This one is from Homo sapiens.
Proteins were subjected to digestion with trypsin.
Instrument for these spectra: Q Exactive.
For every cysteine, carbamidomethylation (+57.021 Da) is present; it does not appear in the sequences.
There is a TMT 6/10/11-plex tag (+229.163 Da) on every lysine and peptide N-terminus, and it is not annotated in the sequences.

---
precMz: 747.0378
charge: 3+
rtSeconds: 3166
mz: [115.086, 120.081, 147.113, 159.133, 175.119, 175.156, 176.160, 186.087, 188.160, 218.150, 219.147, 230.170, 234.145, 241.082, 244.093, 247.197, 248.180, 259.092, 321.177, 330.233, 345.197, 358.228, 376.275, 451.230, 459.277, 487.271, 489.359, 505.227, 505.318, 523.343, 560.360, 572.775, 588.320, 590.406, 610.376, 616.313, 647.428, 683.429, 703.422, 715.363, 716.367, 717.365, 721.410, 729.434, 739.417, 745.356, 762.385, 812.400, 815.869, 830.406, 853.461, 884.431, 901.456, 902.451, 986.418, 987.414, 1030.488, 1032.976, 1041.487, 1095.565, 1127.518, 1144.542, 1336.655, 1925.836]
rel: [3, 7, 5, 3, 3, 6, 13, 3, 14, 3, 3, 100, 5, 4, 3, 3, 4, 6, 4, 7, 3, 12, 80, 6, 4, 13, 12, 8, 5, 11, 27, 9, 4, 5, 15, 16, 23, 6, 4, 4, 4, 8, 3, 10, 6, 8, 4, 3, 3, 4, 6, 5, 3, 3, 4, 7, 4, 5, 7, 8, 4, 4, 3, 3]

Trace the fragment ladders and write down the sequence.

With a charge of 3+, the precursor at m/z 747.0378 amounts to 2238.092 Da as a neutral molecule.

y fragments, read from the C-terminus, starting with one water and one proton (19.018):
y1 376.275: +357.257 = K(+229.16)
y2 523.343: +147.068 = F
y3 610.376: +87.033 = S
y4 739.417: +129.041 = E
y5 853.461: +114.044 = N
y ion 1095.565: +242.104 = tentatively N + Q, order unknown
Remaining mass between the last y ion and MH+: 1143.53 = an unread stretch

From a start of one proton (1.007), the b ions read from the N-terminal end:
b1 358.228: +357.221 = Q with the terminal +229.16
b2 487.271: +129.043 = E
b3 616.313: +129.042 = E
b4 745.356: +129.043 = E
b5 901.456: +156.100 = R
b7 1144.542: +243.086 = tentatively D + Q, or E + N, or G + W, order unknown

Sequence with mass gaps: QEEER<243.086><242.104>NESFK.

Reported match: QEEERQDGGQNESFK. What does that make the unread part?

243.086 = QD (calculated 243.086)
242.104 = GGQ (calculated 242.102)
Whole peptide: calculated 2238.092 Da, measured 2238.092.

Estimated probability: 0.99
Annotated peaks:
- imm F, 120.081
- cleaved tag, 230.170
- a1, 330.233
- b1, 358.228
- y1, 376.275
- b5 2+, 451.230
- a2, 459.277
- b2, 487.271
- y2, 523.343
- b7 2+, 572.775
- a3, 588.320
- y3, 610.376
- b3, 616.313
- a4, 717.365
- y4-H2O, 721.410
- y4, 739.417
- b4, 745.356
- y12 2+, 812.400
- y5, 853.461
- b5-NH3, 884.431
- b5, 901.456
- y8, 1095.565
- b7-NH3, 1127.518
- b7, 1144.542